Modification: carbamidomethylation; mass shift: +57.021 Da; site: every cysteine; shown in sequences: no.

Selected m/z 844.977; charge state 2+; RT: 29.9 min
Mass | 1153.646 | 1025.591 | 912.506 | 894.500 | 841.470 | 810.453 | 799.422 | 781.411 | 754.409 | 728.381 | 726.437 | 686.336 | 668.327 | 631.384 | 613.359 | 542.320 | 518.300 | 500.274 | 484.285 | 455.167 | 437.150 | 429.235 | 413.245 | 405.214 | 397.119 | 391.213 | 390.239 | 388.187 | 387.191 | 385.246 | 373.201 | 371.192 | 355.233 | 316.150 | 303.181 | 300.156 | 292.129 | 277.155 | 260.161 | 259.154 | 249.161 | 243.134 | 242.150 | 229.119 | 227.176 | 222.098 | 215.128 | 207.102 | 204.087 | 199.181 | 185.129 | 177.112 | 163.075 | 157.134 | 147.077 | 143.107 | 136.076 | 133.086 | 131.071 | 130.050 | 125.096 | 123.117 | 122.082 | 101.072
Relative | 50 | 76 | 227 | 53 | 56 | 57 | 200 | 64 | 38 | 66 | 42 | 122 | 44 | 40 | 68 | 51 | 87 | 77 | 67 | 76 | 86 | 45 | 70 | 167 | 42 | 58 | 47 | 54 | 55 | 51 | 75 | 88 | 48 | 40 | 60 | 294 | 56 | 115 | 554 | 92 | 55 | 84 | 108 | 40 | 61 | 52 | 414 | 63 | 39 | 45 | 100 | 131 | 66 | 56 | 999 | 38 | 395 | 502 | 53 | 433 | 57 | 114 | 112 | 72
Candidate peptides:
1. LADLASDLLLQYLLQ | 0.99
Modifications: none; Calculated mass: 1687.9396 Da; Share of listed intensity explained: 65%; Cleavages seen: 10 of 14; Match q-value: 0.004; Stretches of unproven order: L1-A2, A5-D7, Y12-L13
Fragment assignments: y1 = 147.077; y2 = 260.161; b2 = 185.129; b3 = 300.156; b4 = 413.245; b7 = 686.336; b8 = 799.422; b9 = 912.506; b10 = 1025.591; b11 = 1153.646; y1-NH3 = 130.050; y2-H2O = 242.150; y2-NH3 = 243.134; y3-H2O = 355.233; y4-H2O = 518.300; b7-H2O = 668.327; b8-H2O = 781.411; b9-H2O = 894.500; a2 = 157.134; a4 = 385.246; internal LL-CO = 199.181; internal LL = 227.176; internal DL = 229.119; internal YL-CO = 249.161; internal YL = 277.155; internal QY = 292.129; internal SDL = 316.150; internal ADLA = 371.192; internal DLAS = 387.191; internal YLL = 390.239; internal LQY = 405.214; internal SDLL = 429.235; immonium Q = 101.072; immonium Y = 136.076

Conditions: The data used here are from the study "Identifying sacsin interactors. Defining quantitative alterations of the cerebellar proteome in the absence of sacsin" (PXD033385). Species listed for the study: Homo sapiens and Mus musculus. The proteins were cleaved with trypsin. Fragmentation technique: HCD.